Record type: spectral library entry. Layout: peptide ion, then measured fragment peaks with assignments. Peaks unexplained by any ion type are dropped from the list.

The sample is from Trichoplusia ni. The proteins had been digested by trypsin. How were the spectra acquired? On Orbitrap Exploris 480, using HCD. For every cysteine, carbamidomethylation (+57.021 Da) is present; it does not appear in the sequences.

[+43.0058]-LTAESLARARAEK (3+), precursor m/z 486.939
129.102 51 a1
130.086 4 y1-NH3
145.097 2 TA-CO internal
147.113 4 y1
155.081 2 TA-H2O internal
157.097 18 b1
173.092 4 TA internal
201.087 1 AE internal
240.134 4 b2-H2O
258.145 4 b2
276.155 2 y2
311.172 2 b3-H2O
389.170 2 TAES internal
481.267 2 parent-NH3^3
492.784 2 y9-NH3^2
501.296 15 y9^2
556.813 4 b10^2
557.305 4 y5-NH3
565.817 23 y10^2
592.331 4 b11^2
601.336 62 y11^2
642.853 6 y12-H2O^2
643.350 9 y12-NH3^2
648.343 2 b12-NH3^2
651.860 100 y12^2
656.853 22 b12^2
784.442 2 y7-NH3
Conf.: high, 85%